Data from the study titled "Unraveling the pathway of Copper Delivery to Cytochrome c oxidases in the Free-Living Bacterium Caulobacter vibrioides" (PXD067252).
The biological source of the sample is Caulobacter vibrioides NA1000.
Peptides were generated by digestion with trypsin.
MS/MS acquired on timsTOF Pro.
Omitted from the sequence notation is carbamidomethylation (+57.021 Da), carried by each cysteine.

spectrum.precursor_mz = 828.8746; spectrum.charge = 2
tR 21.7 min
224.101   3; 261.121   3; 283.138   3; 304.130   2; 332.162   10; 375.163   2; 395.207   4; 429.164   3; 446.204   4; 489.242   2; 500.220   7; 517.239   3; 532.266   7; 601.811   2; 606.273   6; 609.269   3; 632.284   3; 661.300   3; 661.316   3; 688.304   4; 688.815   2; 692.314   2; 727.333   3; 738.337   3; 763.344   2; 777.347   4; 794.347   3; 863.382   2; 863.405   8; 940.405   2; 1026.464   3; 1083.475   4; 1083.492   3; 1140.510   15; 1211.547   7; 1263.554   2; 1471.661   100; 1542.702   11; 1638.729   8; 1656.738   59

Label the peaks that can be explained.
{"y3": 395.207, "y4": 532.266, "y5": 661.300, "y7": 863.405, "y8": 1026.464, "y9": 1083.492, "y10": 1140.510, "y11": 1211.547, "y11 2+": 606.273, "y13": 1471.661, "y14": 1542.702, "b3": 283.138, "b4": 446.204, "b5": 517.239, "b8": 794.347, "y13-H2O 2+": 727.333, "y14-NH3 2+": 763.344, "b5-NH3": 500.220, "precursor": 1656.738, "internal APY": 332.162, "internal PYAGGY": 609.269}

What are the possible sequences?
NAPYAGGYTTEHYGR [firm]

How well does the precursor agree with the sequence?
The expected m/z is 828.8737, making the error +1.1 ppm.

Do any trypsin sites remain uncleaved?
No site was missed.

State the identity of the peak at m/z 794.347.
The peak at m/z 794.347 is b8: the first 8 residues (NAPYAGGY), charge 1+.

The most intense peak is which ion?
Identity of m/z 1471.661: y13 - the last 13 residues (PYAGGYTTEHYGR), charge 1+.